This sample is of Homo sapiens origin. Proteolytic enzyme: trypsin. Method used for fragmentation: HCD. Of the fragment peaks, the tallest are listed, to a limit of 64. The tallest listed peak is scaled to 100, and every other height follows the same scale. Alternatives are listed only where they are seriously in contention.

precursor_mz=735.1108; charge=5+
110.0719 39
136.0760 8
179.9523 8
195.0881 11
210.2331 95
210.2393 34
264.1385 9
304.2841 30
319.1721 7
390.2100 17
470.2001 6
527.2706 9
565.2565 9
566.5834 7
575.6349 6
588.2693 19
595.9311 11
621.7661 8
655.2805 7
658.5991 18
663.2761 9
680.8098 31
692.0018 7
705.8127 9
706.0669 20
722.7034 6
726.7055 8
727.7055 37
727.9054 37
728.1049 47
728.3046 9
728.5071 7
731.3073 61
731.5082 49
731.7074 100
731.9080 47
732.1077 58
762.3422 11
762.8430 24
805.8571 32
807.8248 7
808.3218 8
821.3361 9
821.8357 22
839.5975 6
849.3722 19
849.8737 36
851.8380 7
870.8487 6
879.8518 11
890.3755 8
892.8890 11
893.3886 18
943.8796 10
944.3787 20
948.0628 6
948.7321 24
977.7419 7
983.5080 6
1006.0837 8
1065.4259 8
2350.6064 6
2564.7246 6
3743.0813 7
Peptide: HGSTSGQSSSSGQHDSSSGQSSSYGQHESASHHASGR via the M+1 peak
Probability correct: 0.90
Other possibilities: none close
Elemental formula: C141H212N54O63; Calculated monoisotopic mass: 3669.5045 Da; Protein: Hornerin (HRNR, Q86YZ3); Location: 844-880; Protein's organism: Homo sapiens; Residues the ladder does not order: H1-G2, S3-S5, G6-Q7, S10-H14, D15-S17, S18-G19, G25-Q26, H27-H32, S35-R37
Annotated peaks: y3 at 319.1721; y4 at 390.2100; y5 at 527.2706; y5++ at 264.1385; y11++ at 588.2693; y13++ at 680.8098; y14++ at 762.3422; y15++ at 805.8571; y16++ at 849.3722; y16+++ at 566.5834; y17++ at 892.8890; y28+++ at 948.0628; y30+++ at 1006.0837; b2 at 195.0881; b5 at 470.2001; b7 at 655.2805; b14++ at 663.2761; b17++ at 807.8248; b19++ at 879.8518; b20++ at 943.8796; b21+++ at 658.5991; b19-H2O++ at 870.8487; b23-H2O++ at 1065.4259; p-H2O^5 at 731.3073; p-NH3^5 at 731.5082; imm. H at 110.0719; imm. Y at 136.0760; p-NH3^5 isotope at 731.7074; p-NH3^5 2nd isotope at 731.9080; p-NH3^5 3rd isotope at 732.1077; y14++ isotope at 762.8430; b17++ isotope at 808.3218; y16++ isotope at 849.8737; y17++ isotope at 893.3886; b20++ isotope at 944.3787